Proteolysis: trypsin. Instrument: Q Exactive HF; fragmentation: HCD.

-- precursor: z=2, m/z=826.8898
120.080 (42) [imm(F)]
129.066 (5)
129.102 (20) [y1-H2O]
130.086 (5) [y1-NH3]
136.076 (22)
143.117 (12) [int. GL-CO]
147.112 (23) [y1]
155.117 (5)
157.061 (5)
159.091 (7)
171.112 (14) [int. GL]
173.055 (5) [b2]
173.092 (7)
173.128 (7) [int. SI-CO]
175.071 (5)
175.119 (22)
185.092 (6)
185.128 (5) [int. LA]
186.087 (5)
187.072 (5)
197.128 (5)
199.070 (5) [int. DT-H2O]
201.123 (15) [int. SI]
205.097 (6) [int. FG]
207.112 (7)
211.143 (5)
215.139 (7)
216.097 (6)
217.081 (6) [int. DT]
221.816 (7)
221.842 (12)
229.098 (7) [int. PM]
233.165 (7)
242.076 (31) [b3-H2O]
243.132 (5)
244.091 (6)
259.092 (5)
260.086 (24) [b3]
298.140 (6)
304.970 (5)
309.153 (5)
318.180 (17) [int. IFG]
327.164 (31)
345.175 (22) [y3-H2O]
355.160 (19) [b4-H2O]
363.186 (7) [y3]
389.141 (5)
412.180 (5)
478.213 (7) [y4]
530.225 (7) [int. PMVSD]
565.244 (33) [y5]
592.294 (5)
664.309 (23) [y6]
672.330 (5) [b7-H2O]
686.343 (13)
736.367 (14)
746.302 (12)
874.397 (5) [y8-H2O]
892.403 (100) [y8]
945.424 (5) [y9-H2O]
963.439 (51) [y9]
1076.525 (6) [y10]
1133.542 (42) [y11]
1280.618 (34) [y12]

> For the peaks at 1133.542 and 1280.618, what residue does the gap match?
Gap: 147.076 | Match: phenylalanine (F) | Residue mass: 147.068

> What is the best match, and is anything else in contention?
GN[+0.9840]SIFGLAPMVSDTDK
ID confidence: 98%
Other candidates: nothing close

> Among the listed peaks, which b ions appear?
b2 and b3.

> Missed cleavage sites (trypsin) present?
No missed cleavages.

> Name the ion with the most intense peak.
The ion y8 gives the peak at m/z 892.403; it corresponds to the last 8 residues (PMVSDTDK), charge 1+.

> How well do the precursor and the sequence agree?
That is an error of -6.8 ppm, since the calculated m/z is 826.8954.